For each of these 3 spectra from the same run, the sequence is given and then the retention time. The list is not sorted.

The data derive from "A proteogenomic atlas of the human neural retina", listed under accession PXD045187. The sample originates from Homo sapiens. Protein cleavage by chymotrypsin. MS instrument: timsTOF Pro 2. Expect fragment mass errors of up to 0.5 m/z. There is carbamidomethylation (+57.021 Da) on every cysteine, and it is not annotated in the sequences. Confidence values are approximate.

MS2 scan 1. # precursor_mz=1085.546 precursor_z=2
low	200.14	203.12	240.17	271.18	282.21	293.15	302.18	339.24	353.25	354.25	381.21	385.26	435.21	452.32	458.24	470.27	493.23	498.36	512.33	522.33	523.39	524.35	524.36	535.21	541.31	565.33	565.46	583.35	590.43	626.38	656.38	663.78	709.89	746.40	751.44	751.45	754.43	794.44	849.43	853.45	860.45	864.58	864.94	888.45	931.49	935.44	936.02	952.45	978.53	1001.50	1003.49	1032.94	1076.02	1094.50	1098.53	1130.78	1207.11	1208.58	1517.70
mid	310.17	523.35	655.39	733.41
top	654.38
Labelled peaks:
310.17,y2 +QY
1094.50,y10
302.18,b3 +VAM
470.27,b5 +PA
583.35,b6 +L
654.38,b7 +A
751.45,b8 +P
293.15,y2-NH3
435.21,y4-NH3
978.53,y9-NH3
626.38,a7
381.21,y3 or b4-H2O
733.41,y7 or b8-H2O
655.39,b7 M+1
Top hit: VAMPALAPPEVVM[Oxidation]DPALAAQY
Certainty: very high
Elution time: 42.3 minutes

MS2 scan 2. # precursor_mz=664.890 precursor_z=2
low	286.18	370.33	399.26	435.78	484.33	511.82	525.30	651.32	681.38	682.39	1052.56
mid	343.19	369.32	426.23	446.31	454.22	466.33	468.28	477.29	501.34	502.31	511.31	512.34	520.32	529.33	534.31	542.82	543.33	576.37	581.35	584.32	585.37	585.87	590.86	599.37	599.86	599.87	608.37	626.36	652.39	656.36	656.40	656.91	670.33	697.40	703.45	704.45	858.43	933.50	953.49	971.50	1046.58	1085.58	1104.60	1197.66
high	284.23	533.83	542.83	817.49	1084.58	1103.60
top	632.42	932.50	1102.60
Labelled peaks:
632.42,y6
703.45,y7 +A
817.49,y8 +N
932.50,y9 +D
1102.60,y11 +GL
284.23,b3 +LLG
512.34,b5 +LD
626.36,b6 +N
697.40,b7 +A
1084.58,b11
1197.66,b12 +L
369.32,a4
484.33,a5
542.83,b11++ or y11-H2O++
608.37,b6-H2O or y12++
933.50,y9 M+1
1103.60,y11 M+1
Top hit: LLGLDNAGKTTLL
Certainty: very high
Elution time: 35.1 minutes

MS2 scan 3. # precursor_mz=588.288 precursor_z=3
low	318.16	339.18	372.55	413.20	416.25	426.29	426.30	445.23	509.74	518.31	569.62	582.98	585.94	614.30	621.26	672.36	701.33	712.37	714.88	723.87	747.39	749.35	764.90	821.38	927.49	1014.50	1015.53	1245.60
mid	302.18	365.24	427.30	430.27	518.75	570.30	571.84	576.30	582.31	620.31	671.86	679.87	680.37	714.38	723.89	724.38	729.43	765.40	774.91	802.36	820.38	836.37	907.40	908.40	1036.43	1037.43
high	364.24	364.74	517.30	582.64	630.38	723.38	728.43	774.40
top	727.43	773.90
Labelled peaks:
302.18,y2 +PW
430.27,y3 +K
517.30,y4 +S
630.38,y5 +L
727.43,y6 +P
364.24,y6++
927.49,y8 +AE
1014.50,y9 +S
571.84,y10++ +K
679.87,y12++ +SE
723.38,y13++ +S
773.90,y14++ +T
318.16,b3 +SET
621.26,b6 +SSE
749.35,b7 +K
836.37,b8 +S
907.40,b9 +A
1036.43,b10 +E
518.75,b10++
413.20,y3-NH3
714.38,y13-H2O++
764.90,y14-H2O++
445.23,b9-H2O++
509.74,b10-H2O++
582.64,precursor-H2O+++
518.31,y4 M+1
728.43,y6 M+1
908.40,b9 M+1
1015.53,y9 M+1
1037.43,b10 M+1
Top hit: SETSSEKSAEPLSKPW
Certainty: very high
Elution time: 19.2 minutes